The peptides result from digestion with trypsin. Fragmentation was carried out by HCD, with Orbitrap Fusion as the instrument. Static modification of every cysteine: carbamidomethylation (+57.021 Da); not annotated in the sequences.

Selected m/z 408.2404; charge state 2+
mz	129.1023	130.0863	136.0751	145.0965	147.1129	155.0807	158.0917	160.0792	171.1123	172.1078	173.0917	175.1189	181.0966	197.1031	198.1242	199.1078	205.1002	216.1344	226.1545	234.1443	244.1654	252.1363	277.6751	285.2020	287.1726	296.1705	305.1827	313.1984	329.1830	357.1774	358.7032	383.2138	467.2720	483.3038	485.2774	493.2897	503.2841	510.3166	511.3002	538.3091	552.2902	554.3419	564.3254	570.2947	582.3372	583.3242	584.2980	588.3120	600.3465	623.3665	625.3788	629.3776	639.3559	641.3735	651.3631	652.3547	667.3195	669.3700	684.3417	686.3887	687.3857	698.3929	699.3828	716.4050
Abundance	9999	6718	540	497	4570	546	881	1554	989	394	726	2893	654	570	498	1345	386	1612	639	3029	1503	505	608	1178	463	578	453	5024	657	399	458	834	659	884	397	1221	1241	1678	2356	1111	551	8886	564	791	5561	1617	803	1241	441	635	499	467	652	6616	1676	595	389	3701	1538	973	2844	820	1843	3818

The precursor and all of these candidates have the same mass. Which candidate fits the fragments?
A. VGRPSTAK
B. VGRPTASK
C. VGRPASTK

B

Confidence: confident
What each peak is: 147.11 y1 | 234.14 y2 | 305.18 y3 | 503.28 y5 | 716.41 y7 | 358.70 y7++ | 313.20 b3 | 511.30 b5 | 582.34 b6 | 669.37 b7 | 130.09 y1-NH3 | 216.13 y2-H2O | 287.17 y3-H2O | 485.28 y5-H2O | 641.37 y6-H2O | 698.39 y7-H2O | 699.38 y7-NH3 | 296.17 b3-NH3 | 493.29 b5-H2O | 564.33 b6-H2O | 651.36 b7-H2O | 129.10 a2 | 285.20 a3 | 483.30 a5 | 554.34 a6 | 145.10 internal TA-CO | 155.08 internal TA-H2O | 171.11 internal PT-CO | 173.09 internal TA | 181.10 internal PT-H2O | 199.11 internal PT | 357.18 internal PTAS